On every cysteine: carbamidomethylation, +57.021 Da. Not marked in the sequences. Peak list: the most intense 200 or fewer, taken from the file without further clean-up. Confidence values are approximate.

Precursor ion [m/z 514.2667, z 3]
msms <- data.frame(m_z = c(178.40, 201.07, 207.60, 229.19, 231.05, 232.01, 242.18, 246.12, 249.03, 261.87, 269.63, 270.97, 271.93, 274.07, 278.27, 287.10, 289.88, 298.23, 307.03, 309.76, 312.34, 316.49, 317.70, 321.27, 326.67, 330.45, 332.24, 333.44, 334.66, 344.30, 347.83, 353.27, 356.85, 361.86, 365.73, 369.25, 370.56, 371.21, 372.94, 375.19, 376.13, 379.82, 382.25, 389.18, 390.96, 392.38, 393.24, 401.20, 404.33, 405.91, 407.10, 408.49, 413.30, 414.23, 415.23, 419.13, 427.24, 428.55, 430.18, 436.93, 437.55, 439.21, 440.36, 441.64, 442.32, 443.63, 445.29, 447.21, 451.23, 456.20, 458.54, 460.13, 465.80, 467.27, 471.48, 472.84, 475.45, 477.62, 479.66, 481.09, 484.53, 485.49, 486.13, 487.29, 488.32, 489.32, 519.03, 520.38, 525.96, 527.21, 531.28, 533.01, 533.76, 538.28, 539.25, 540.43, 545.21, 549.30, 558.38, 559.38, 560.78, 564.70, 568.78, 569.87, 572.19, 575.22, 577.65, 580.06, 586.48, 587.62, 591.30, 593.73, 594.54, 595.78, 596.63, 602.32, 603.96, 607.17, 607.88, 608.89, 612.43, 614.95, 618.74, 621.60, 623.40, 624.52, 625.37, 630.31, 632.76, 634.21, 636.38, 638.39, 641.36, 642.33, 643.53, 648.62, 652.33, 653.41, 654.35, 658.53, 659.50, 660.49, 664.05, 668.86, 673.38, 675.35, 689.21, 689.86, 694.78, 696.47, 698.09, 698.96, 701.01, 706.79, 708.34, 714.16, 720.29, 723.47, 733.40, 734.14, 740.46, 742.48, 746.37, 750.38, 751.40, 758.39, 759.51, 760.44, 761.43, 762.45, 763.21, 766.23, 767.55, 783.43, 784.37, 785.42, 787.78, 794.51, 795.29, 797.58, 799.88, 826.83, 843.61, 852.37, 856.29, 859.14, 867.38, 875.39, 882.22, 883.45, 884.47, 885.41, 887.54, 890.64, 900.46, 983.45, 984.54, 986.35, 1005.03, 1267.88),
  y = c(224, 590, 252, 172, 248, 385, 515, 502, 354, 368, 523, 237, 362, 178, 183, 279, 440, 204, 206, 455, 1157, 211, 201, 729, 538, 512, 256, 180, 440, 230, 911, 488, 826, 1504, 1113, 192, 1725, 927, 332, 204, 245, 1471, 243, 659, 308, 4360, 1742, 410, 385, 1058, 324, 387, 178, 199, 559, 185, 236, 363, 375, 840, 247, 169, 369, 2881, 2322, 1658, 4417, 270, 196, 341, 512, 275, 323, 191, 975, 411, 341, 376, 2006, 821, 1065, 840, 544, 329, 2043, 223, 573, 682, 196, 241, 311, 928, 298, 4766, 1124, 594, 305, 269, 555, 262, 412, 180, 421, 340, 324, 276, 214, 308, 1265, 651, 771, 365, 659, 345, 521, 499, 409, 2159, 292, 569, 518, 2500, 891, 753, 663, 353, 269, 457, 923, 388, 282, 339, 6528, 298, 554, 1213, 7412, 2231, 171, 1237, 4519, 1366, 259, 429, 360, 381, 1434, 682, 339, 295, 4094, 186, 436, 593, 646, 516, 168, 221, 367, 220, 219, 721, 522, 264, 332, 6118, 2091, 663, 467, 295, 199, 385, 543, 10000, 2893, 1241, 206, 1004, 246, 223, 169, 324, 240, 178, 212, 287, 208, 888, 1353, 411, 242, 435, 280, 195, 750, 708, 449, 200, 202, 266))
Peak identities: 538.28 = y4+; 652.33 = y5+; 783.43 = y6+; 392.38 = y6++; 441.64 = y7++; 983.45 = y8+; 586.48 = y10++; 242.18 = b2+; 558.38 = b5+; 659.50 = b6+; 758.39 = b7+; 379.82 = b7++; 445.29 = b8++; 632.76 = b11++; 698.09 = b12++; 641.36 = y11-H2O++ or b6-H2O+; 539.25 = y4+ 13C; 559.38 = b5+ 13C; 653.41 = y5+ 13C; 660.49 = b6+ 13C; 759.51 = b7+ 13C; 784.37 = y6+ 13C; 984.54 = y8+ 13C
Proposed peptide: KLQSTTVMNPYMK - 99%
Mass error: -0.4 ppm; Share of listed intensity explained: 44%; Cleavages seen: 9 of 12; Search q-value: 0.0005; Protein match: Apolipoprotein B-100 (APOB, P04114); Taxon: Homo sapiens; Residues the ladder does not order: K1-L2, S4-T5, P10-Y11

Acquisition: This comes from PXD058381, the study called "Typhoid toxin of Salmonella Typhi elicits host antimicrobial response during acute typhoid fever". In terms of species, the sample is from Homo sapiens. Conditions of this sample: material: blood plasma, immunodepleted of 14 abundant proteins. Protease: trypsin. How were the spectra acquired? On LTQ Orbitrap Elite, using CID. Fragments were measured at unit resolution, so match them within 0.5 m/z.